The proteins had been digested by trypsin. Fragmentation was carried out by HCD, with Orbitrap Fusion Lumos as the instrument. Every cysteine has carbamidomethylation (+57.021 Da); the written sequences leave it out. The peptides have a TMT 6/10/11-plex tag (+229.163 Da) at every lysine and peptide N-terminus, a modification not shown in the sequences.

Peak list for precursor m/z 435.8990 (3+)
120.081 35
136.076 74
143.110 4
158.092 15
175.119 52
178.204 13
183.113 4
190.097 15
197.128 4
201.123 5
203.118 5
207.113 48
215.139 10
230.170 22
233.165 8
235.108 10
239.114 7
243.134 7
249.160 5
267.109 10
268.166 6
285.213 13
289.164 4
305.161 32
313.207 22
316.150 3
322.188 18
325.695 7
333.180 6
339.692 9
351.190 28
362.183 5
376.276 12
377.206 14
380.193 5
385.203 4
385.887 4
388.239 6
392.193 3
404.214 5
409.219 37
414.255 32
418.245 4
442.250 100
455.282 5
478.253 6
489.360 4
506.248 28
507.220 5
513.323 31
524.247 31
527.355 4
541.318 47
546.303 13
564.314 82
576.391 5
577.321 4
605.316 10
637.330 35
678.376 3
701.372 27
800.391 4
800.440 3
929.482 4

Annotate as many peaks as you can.
b2-CH4SO (442.250), y4 (564.314), y1 (175.119), b3-CH4SO (541.318), Imm-F (120.081), y2-NH3 (305.161), y5++ (351.190), b2 (506.248), y5 (701.372), cleaved tag (230.170), y2 (322.188), y1-NH3 (158.092), b1 (377.206), y4-H2O (546.303), b3 (605.316), a2 (478.253), internal HEL-H2O (362.183), internal HEL (380.193), a3 (577.321), y3-NH3 (418.245), y7 (929.482), y6 (800.440), b4-CH4SO (678.376)

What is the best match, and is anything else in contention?
M[Oxidation]EVHELFR - very strong, 99%

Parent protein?
Long-chain-fatty-acid--CoA ligase 1 (Acsl1, P41216), residues 1 to 8.

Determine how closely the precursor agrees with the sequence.
The theoretical m/z is 435.8989, which gives an error of +0.1 ppm.

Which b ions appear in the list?
b1, b2 and b3.

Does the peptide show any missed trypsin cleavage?
It has none.